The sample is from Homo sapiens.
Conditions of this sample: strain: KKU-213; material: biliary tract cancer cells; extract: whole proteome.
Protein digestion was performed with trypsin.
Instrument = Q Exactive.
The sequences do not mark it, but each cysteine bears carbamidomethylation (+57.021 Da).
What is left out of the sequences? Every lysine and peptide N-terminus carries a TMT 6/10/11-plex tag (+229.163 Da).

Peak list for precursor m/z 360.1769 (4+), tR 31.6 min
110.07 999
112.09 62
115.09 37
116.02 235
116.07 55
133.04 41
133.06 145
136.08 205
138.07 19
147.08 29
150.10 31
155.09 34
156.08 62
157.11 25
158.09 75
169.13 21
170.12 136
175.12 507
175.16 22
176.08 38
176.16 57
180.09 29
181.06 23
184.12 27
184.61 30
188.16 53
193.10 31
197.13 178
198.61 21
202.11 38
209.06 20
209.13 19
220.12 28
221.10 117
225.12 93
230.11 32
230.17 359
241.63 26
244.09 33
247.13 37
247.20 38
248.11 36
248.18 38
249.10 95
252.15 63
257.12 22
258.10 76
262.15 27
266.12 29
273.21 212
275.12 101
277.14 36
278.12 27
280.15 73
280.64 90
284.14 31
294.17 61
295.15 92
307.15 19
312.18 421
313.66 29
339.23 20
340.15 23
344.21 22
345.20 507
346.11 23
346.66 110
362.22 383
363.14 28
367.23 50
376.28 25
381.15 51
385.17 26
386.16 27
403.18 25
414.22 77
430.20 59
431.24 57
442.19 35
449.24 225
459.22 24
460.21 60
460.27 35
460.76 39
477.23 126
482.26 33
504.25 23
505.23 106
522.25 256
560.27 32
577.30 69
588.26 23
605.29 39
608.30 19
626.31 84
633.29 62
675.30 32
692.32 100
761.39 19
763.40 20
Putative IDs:
#1 DCQIDQHHR [near certain, 99%]
Modified residues: only the fixed ones
Calculated mass: 1436.6782 Da
Protein match: Nuclear receptor subfamily 2 group F member 6 (NR2F6, P10588)
Precursor neutral mass: 1436.678 Da
What each peak is:
110.07: imm(H)
175.12: y1
345.20: b1
312.18: y2
230.17: intact tag
449.24: y3
477.23: a2
346.66: y5++
505.23: b2
275.12: internal HH
692.32: y5
225.12: y3++
295.15: y2-NH3
280.64: y4-NH3++
158.09: y1-NH3
577.30: y4
633.29: b3
112.09: imm(R-NH3)
294.17: y2-H2O
381.15: internal DQH
133.04: imm(C(cam))
605.29: a3
202.11: y6++++
247.13: internal HH-CO
244.09: internal DQ
675.30: y5-NH3
560.27: y4-NH3
266.12: internal QH
403.18: internal QHH
157.11: y1-H2O